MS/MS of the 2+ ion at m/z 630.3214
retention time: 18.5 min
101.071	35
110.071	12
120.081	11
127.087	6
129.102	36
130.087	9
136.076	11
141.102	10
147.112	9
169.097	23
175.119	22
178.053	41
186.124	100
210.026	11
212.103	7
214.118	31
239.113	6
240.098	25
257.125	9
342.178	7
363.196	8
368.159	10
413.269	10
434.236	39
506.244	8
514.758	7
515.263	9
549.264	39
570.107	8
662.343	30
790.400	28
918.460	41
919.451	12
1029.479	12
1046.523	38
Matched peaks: 101.071 -> Q immonium | 175.119 -> y1 | 186.124 -> a2 | 214.118 -> b2 | 257.125 -> internal QQ | 342.178 -> b3 | 363.196 -> y3 | 434.236 -> y4 | 514.758 -> y9-H2O++ | 515.263 -> y9-H2O++ 13C | 549.264 -> y5 | 662.343 -> y6 | 790.400 -> y7 | 918.460 -> y8 | 1029.479 -> y9-NH3 | 1046.523 -> y9
Putative peptide: NVQQQLDATSR
Chance of being right: 99%
PTMs: none | Elemental formula: C50H86N18O20 | Calculated monoisotopic mass: 1258.6266 Da | Share of listed intensity explained: 63% | Bonds covered: 8 of 10 | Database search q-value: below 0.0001 | Protein match: TIMELESS-interacting protein (TIPIN, Q9BVW5) | Protein positions: 285-295 | Organism: Homo sapiens | Order not fixed by the main ion series: N1-V2, T9-S10

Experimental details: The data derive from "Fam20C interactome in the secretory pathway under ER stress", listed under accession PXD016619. Taxon: Homo sapiens. Conditions of this sample: strain: HepG2; material: cells; genotype: FLAG-tagged Fam20C overexpression; extract: anti-FLAG immunoprecipitation, in-gel digest. Proteolysis was carried out with trypsin. Tandem mass spectra were obtained on Q Exactive by means of HCD fragmentation.